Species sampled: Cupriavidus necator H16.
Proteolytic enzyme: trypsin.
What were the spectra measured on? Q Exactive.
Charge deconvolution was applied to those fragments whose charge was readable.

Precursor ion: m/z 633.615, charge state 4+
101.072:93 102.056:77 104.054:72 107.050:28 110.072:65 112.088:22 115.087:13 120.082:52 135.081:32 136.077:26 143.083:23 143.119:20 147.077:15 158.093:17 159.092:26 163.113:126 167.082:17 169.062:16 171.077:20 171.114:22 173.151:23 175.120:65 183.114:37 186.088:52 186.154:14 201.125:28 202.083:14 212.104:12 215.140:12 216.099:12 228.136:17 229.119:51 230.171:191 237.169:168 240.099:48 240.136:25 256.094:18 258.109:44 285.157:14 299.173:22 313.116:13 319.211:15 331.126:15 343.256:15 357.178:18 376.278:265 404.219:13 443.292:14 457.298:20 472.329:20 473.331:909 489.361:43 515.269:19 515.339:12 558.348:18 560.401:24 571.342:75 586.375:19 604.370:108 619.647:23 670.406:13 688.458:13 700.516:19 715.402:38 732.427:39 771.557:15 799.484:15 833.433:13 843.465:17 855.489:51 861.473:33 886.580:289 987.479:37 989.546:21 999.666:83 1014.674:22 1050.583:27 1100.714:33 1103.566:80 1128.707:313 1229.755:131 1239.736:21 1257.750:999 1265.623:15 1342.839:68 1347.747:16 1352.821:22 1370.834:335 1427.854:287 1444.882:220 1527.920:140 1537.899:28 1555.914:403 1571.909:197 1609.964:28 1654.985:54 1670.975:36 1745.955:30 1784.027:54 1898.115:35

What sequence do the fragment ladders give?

The precursor m/z of 633.615 at charge 4+ translates to a neutral mass of 2530.431 Da.

b ions, from the N-terminus, starting at a proton (1.007):
b1 343.256: +342.249 = L/I with the terminal +229.16
b2 700.516: +357.260 = K(+229.16)
b3 771.557: +71.041 = A
b4 886.580: +115.023 = D
b5 999.666: +113.086 = L/I
b6 1128.707: +129.041 = E
b7 1257.750: +129.043 = E
b8 1370.834: +113.084 = L/I
b9 1427.854: +57.020 = G
b10 1555.914: +128.060 = Q
b11 1654.985: +99.071 = V
b12 1784.027: +129.042 = E
Interval from the last b ion to the full peptide (MH+ less H2O): 729.40 = a stretch of undetermined residues

From these steps alone: (+229.16)-LK(+229.16)ADLEELGQVE<729.40>. I and L are not distinguished.

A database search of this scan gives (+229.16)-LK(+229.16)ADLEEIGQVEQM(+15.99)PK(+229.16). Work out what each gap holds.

- QM(+15.99)PK(+229.16): calculated 729.405, observed 729.40
Its calculated mass is 2530.429 Da, and the precursor gives 2530.431.

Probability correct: 99%
Interpreted peaks:
101.072 → imm. Q
102.056 → imm. E
104.054 → imm. M
143.119 → internal IG-CO
158.093 → internal GQ-CO
171.114 → internal IG
186.088 → internal GQ
201.125 → internal DL-CO
228.136 → internal QV
229.119 → internal DL
230.171 → whole tag
237.169 → y2^2
240.099 → internal EQ-H2O
258.109 → internal EQ
285.157 → internal GQV
299.173 → internal IGQ
343.256 → b1
357.178 → internal QVE
376.278 → y1
473.331 → y2
700.516 → b2
771.557 → b3
886.580 → b4
999.666 → b5
1100.714 → a6
1128.707 → b6
1229.755 → a7
1239.736 → b7-H2O
1257.750 → b7
1342.839 → a8
1352.821 → b8-H2O
1370.834 → b8
1427.854 → b9
1527.920 → a10
1537.899 → b10-H2O
1555.914 → b10
1654.985 → b11
1784.027 → b12